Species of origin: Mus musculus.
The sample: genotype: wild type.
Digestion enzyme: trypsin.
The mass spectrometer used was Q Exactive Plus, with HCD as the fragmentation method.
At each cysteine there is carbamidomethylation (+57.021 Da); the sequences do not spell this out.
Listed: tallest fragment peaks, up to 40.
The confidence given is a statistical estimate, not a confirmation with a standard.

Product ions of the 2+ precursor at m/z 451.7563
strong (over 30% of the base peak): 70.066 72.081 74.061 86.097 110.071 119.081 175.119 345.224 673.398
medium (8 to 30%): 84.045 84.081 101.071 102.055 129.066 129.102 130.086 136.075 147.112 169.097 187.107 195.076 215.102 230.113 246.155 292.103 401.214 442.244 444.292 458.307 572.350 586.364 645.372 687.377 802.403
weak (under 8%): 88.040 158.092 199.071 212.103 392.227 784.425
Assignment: TQSQLAVR, probability 0.99
Modifications: none
Calculated mass: 901.4981 Da
Precursor error: -0.1 ppm
Share of listed intensity explained: 55%
Protein's organism: Mus musculus
Order taken from the database: T1-Q2, A6-V7
Assignments: y1 +R at 175.119, y3 +AV at 345.224, y4 +L at 458.307, y5 +Q at 586.364, y6 +S at 673.398, b2 +TQ at 230.113, y1-NH3 at 158.092, y7-NH3 at 784.425, y7-H2O(2+) at 392.227, b2-H2O at 212.103, a1 at 74.061, Imm-V at 72.081, Imm-Q-NH3 at 84.045, Imm-L/I at 86.097, Imm-Q at 101.071
Likely interfering peptide: VDDQVVAR [z=2] - b2 at 215.102, y2 at 246.155, y4 at 444.292, y5 at 572.350, y6 at 687.377, y7 at 802.403